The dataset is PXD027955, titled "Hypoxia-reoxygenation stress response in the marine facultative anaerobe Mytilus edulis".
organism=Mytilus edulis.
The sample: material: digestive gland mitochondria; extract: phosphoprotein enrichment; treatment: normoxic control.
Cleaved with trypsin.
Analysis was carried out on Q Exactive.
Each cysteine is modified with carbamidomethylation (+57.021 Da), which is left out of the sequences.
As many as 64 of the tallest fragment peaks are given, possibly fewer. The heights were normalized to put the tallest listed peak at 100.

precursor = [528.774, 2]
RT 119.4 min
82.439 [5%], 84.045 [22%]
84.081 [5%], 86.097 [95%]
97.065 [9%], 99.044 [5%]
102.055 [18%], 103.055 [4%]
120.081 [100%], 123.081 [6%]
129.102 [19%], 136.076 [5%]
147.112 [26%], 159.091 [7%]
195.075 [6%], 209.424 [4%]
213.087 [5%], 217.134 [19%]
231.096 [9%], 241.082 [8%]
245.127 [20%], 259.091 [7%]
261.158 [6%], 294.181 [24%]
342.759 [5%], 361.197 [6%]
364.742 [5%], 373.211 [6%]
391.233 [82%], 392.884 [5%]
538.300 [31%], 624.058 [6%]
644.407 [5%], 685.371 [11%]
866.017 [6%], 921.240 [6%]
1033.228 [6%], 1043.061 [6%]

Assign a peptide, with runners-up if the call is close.
EELFFPFK - 99%

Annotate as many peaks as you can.
147.112 (y1), 294.181 (y2), 391.233 (y3), 538.300 (y4), 685.371 (y5), 259.091 (b2), 129.102 (y1-H2O), 241.082 (b2-H2O), 102.055 (a1), 231.096 (a2), 217.134 (int. FP-CO), 245.127 (int. FP), 261.158 (int. LF), 84.045 (E-H2O immonium), 84.081 (K-NH3 immonium), 86.097 (L/I immonium), 120.081 (F immonium)

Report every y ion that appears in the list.
y1, y2, y3, y4 and y5.

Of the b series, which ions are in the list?
b2.

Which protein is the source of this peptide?
Small ribosomal subunit protein uS15m (MEDL_26192, A0A8S3S193), residues 93 to 100.